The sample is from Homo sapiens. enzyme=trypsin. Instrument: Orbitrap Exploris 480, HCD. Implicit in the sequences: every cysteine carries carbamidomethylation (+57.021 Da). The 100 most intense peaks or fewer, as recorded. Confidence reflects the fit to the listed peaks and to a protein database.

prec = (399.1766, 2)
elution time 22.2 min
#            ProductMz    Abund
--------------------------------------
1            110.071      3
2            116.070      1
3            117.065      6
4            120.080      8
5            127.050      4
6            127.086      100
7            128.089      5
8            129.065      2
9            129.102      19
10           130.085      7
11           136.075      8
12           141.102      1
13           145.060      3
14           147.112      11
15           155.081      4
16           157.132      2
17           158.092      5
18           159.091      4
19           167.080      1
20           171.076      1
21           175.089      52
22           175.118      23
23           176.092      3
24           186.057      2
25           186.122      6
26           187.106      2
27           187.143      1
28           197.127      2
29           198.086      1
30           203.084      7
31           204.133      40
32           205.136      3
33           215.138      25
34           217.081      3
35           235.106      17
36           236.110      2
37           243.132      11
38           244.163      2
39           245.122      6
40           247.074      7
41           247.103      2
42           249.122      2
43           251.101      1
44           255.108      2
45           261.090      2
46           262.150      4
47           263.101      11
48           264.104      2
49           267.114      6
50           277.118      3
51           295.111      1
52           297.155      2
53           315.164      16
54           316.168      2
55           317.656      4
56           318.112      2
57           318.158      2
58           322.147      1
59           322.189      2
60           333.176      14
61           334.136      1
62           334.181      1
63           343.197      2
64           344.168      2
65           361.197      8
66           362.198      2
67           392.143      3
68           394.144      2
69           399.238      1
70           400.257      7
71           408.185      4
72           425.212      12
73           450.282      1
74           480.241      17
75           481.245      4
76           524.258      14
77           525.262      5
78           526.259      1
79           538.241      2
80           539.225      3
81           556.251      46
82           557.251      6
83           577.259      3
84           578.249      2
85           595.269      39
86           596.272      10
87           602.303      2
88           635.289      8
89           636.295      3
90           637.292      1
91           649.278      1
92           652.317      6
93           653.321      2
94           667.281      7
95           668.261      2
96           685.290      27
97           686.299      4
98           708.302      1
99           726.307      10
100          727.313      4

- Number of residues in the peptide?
  7 residues.

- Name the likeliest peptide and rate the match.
  1) AMDFEGK - very strong

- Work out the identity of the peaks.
  147.11,y1
204.13,y2
333.18,y3
480.24,y4
595.27,y5
726.31,y6
203.08,b2
318.11,b3
129.10,y1-H2O
130.09,y1-NH3
186.12,y2-H2O
187.11,y2-NH3
315.16,y3-H2O
577.26,y5-H2O
578.25,y5-NH3
708.30,y6-H2O
175.09,a2
334.14,internal-FEG
392.14,internal-DFE
394.14,internal-MDF
120.08,imm. F
176.09,a2 13C
205.14,y2 13C
316.17,y3-H2O 13C
334.18,y3 13C
481.25,y4 13C
596.27,y5 13C
727.31,y6 13C